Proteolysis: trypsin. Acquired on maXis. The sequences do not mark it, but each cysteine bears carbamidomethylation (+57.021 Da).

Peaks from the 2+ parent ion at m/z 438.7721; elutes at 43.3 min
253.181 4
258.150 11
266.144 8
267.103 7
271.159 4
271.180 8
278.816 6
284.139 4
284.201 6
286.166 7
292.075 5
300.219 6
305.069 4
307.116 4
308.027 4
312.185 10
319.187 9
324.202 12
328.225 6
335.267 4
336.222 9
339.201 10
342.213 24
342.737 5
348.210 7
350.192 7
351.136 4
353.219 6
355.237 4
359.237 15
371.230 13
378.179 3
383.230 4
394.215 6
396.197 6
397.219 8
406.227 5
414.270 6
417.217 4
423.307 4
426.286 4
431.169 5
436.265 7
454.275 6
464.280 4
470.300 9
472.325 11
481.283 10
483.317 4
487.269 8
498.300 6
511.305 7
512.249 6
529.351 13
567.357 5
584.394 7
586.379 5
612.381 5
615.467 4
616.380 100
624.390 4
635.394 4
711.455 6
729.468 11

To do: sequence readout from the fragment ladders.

Precursor: m/z 438.7721; charge: 2+; neutral mass: 875.530 Da.

y series, C-terminal residue first, counted from water plus a proton (19.018):
y? 359.237: +340.219 = an unresolved gap
y? 472.325: +113.088 = L/I
y? 529.351: +57.026 = G
y? 616.380: +87.029 = S
y? 729.468: +113.088 = L/I
From the last y ion up to MH+: 147.07 = F

Reading, N- to C-terminus: FLSGL[340.219 Da] (unresolved stretches are given as masses). L is written for L/I.

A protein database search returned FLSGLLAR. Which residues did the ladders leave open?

340.219 = LAR (calculated 340.222)
The peptide's calculated mass is 875.523 Da.

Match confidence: 99%
Explained peaks:
| m/z | ion |
|---|---|
| 342.213 | y3-NH3+ |
| 355.237 | int GLLA |
| 359.237 | y3+ |
| 371.230 | int LSGL |
| 472.325 | y4+ |
| 529.351 | y5+ |
| 616.380 | y6+ |
| 711.455 | y7-H2O+ |
| 729.468 | y7+ |